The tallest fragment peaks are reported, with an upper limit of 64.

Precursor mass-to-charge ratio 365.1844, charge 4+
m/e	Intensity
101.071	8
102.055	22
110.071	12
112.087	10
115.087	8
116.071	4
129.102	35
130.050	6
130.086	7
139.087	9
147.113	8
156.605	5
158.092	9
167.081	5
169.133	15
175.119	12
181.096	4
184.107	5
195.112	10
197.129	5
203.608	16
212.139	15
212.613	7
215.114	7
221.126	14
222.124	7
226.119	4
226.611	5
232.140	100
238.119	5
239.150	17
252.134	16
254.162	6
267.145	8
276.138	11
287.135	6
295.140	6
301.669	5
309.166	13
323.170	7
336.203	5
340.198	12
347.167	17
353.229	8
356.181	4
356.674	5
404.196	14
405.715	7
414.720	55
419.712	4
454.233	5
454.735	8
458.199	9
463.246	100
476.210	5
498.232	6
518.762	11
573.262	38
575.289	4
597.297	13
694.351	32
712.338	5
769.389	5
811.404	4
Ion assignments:
mz,ion
175.12,y1
232.14,y2
347.17,y3
476.21,y4
573.26,y5
287.14,y5 2+
414.72,y7 2+
463.25,y8 2+
309.17,y8 3+
276.14,b2
404.20,b3
158.09,y1-NH3
215.11,y2-NH3
458.20,y4-H2O
811.40,y7-NH3
405.72,y7-H2O 2+
454.74,y8-NH3 2+
518.76,y9-H2O 2+
212.14,b2-CH4SO
340.20,b3-CH4SO
712.34,b6-NH3
356.18,b6-H2O 2+
356.67,b6-NH3 2+
169.13,int PV-CO
197.13,int PV
254.16,int RP
353.23,int PVR
454.23,int QEPV
498.23,int RPED
694.35,int PVRPED
101.07,immonium Q
102.06,immonium E
112.09,immonium R-NH3
Best match: M(ox)KQEPVRPEDGR
How sure: 0.99
Formula: C59H100N20O21S; Monoisotopic mass: 1456.7093 Da; Intensity explained: 69%; Bonds covered: 9 of 11; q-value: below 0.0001; Measured neutral mass: 1456.708 Da; Order taken from the database: M1-K2, V6-R7

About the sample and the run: In terms of species, the sample is from Mytilus edulis. Sample details: material: digestive gland mitochondria; extract: phosphoprotein enrichment; treatment: normoxic control. Digestion protease: trypsin. The experiment used Q Exactive as its mass spectrometer.